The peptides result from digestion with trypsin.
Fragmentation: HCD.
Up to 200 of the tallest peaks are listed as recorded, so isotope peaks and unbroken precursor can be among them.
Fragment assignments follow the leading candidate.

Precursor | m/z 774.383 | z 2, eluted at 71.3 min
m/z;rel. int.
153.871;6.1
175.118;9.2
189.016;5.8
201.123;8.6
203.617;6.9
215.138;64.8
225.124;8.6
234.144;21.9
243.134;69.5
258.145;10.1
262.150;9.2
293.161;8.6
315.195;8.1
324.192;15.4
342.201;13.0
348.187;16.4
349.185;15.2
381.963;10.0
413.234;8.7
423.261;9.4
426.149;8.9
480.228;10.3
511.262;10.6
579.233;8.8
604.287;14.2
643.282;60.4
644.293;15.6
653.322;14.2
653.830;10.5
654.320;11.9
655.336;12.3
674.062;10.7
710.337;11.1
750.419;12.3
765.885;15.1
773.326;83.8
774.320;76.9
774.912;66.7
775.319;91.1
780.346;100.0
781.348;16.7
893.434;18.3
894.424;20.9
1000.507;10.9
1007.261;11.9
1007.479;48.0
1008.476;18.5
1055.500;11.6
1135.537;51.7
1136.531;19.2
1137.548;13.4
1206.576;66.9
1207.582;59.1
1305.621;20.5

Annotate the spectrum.
175.118 y1+; 262.150 y2+; 349.185 y3+; 480.228 y4+; 643.282 y5+; 780.346 y6+; 893.434 y7+; 1007.479 y8+; 1135.537 y9+; 1206.576 y10+; 1305.621 y11+; 653.322 y11++; 243.134 b2+; 342.201 b3+; 413.234 b4+; 655.336 b6+; 225.124 b2-H2O+; 324.192 b3-H2O+; 750.419 b7-H2O+; 215.138 a2+; 765.885 p-NH3++; 781.348 y6+ isotope; 1008.476 y8+ isotope; 1136.531 y9+ isotope; 1207.582 y10+ isotope

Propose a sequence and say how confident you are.
ELVAQNIHYMSSR (99%)

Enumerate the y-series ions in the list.
y1, y2, y3, y4, y5, y6, y7, y8, y9, y10 and y11.

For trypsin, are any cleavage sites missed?
Count: 0.